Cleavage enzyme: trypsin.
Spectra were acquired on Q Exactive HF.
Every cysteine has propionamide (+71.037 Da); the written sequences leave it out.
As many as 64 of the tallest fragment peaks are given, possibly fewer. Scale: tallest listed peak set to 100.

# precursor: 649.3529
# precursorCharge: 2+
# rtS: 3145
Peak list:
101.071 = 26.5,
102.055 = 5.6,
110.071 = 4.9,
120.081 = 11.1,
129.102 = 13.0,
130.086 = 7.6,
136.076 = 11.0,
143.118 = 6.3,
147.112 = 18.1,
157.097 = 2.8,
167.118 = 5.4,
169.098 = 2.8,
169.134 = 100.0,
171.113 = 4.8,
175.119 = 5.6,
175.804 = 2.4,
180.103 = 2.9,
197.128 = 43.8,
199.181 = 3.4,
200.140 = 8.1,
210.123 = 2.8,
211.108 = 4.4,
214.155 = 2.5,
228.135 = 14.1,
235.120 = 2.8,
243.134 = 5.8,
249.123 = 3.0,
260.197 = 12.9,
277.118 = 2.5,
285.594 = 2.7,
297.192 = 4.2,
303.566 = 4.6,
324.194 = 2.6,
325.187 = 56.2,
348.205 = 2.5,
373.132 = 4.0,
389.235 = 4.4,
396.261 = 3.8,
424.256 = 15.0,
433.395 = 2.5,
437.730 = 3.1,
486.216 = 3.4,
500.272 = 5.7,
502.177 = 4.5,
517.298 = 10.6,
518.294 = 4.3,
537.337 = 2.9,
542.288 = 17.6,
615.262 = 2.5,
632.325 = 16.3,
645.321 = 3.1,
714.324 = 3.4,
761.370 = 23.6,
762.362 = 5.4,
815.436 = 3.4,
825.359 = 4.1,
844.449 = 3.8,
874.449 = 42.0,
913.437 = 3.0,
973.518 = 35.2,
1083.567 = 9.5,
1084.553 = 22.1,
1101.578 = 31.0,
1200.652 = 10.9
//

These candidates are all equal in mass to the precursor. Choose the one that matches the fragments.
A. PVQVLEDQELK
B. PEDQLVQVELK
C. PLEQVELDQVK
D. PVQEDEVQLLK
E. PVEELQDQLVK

Option A. Matched ions (b and y): 15 for A, 4 for B, 2 for C, 7 for D and 4 for E.

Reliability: 0.99
Marked peaks:
169.134	a2
325.187	b3
197.128	b2
874.449	y7
973.518	y8
1101.578	y9
101.071	imm(Q)
761.370	y6
1084.553	y9-NH3
147.112	y1
542.288	y9-H2O++
632.325	y5
424.256	b4
228.135	internal VQ
129.102	y1-H2O
260.197	y2
1200.652	y10
517.298	y4
1083.567	y9-H2O
200.140	internal VQ-CO
130.086	y1-NH3
243.134	internal LE
500.272	y4-NH3
102.055	imm(E)
502.177	internal EDQE
389.235	y3
297.192	a3
373.132	internal EDQ
396.261	a4
486.216	internal LEDQ
437.730	y7++
537.337	b5